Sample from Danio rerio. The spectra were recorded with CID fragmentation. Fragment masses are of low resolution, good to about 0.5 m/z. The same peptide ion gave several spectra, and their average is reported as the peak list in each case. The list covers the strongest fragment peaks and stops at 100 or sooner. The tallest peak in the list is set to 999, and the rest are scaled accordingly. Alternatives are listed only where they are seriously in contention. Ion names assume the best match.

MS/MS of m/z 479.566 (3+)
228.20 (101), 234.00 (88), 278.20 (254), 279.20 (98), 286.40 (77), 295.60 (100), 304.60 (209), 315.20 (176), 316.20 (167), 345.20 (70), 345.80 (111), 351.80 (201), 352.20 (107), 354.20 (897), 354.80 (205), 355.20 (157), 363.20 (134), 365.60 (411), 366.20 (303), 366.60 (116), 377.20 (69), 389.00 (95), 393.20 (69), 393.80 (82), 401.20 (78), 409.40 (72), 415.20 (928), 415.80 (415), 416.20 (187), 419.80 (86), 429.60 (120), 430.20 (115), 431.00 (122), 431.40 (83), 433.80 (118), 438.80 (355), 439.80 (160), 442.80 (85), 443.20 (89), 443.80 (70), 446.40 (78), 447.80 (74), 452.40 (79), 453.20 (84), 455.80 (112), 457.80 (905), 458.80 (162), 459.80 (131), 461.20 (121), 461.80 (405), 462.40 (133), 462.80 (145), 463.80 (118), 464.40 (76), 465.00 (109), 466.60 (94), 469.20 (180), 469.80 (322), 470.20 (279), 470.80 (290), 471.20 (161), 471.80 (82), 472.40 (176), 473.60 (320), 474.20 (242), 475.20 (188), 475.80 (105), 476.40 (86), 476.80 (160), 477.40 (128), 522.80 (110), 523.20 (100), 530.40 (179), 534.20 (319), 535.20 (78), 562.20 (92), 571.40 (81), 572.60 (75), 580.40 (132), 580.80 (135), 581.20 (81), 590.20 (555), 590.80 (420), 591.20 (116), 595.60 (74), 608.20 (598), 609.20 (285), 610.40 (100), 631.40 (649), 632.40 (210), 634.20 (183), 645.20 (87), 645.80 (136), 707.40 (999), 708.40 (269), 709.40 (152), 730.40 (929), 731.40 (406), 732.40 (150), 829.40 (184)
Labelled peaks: 278.20 = y2 | 393.20 = y3 | 608.20 = y5 | 707.40 = y6 | 354.20 = y6^2+ | 452.40 = y8^2+ | 534.20 = b4 | 631.40 = b5 | 730.40 = b6 | 365.60 = b6^2+ | 829.40 = b7 | 415.20 = b7^2+ | 522.80 = b9^2+ | 580.40 = b10^2+ | 645.80 = b11^2+ | 345.20 = y6-H2O^2+ | 401.20 = b3-H2O | 473.60 = precursor-H2O^3+ | 535.20 = b4 M+1 | 609.20 = y5 M+1 | 632.40 = b5 M+1 | 708.40 = y6 M+1 | 731.40 = b6 M+1
Best hit: RFDDPVVQSDMK, probability 99%
PTMs: none
Chemical formula: C61H97N17O21S
Monoisotopic mass: 1435.6766 Da
Stretches of unproven order: R1-D4, Q8-S9